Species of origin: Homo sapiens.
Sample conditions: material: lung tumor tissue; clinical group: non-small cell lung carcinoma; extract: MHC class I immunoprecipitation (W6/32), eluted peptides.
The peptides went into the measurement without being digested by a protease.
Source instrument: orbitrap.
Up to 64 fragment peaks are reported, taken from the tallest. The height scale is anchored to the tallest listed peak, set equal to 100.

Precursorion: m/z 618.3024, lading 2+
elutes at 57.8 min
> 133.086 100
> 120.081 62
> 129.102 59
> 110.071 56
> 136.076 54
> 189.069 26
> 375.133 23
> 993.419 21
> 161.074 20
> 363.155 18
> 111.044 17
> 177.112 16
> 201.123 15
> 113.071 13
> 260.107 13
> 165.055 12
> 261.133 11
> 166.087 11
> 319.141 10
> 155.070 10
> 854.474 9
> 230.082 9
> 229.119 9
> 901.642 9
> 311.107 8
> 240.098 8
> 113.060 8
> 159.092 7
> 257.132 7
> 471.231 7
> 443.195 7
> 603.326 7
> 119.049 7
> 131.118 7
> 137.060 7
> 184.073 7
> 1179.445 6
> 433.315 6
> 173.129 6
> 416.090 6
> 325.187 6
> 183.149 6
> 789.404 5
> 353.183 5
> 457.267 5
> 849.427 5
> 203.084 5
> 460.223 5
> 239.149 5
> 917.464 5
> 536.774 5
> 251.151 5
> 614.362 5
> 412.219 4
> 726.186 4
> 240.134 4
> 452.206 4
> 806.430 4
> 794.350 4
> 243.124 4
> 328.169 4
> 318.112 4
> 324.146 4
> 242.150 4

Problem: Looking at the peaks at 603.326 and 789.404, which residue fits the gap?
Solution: That is a gap of 186.078, so it matches tryptophan (W) (residue mass 186.079).

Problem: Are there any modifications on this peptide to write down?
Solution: Yes, namely cyclisation to pyroglutamate on the N-terminus.

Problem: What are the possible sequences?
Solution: (-17.03)-QQILHWQHY
Estimated confidence: 0.90
Other candidates: none close

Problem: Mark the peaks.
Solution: 110.07 is Imm-H; 136.08 is Imm-Y; 319.14 is y2; 240.10 is b2; 159.09 is Imm-W; 603.33 is b5; 325.19 is a3; 789.40 is b6; 353.18 is b3; 917.46 is b7